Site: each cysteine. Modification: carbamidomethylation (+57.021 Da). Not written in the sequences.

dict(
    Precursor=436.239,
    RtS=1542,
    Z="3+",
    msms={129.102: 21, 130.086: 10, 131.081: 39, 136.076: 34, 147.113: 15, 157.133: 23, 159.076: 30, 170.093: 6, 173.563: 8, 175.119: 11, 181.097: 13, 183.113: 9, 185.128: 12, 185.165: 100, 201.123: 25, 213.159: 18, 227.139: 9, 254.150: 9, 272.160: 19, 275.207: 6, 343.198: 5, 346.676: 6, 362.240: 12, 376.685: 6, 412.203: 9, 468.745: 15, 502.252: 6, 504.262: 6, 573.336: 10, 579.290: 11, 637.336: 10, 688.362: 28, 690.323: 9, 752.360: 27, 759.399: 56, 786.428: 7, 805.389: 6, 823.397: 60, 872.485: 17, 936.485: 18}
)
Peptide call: VISALADM(ox)QSKK (0.99)
Modifications: oxidation on M8; Chemical formula: C55H99N15O19S; Calculated monoisotopic mass: 1305.6962 Da; Bond coverage: 9 of 11; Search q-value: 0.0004; Species: Homo sapiens; Precursor neutral mass: 1305.695 Da
Annotation: 129.10 is y1-H2O | 130.09 is y1-NH3 | 131.08 is internal SA-CO | 147.11 is y1 | 157.13 is internal AL-CO | 159.08 is internal SA | 183.11 is internal IS-H2O | 185.13 is internal AL | 185.17 is a2 | 201.12 is internal IS | 213.16 is b2 | 254.15 is internal ISA-H2O | 272.16 is internal ISA | 275.21 is y2 | 343.20 is internal SALA | 362.24 is y3 | 376.69 is y6²⁺ | 412.20 is y7²⁺ | 468.75 is y8²⁺ | 504.26 is y9²⁺ | 573.34 is y5-CH4SO | 637.34 is y5 | 688.36 is y6-CH4SO | 752.36 is y6 | 759.40 is y7-CH4SO | 805.39 is y7-H2O | 823.40 is y7 | 872.49 is y8-CH4SO | 936.49 is y8

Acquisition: Peptides were produced with trypsin as the protease. The peptides were measured on Orbitrap Fusion.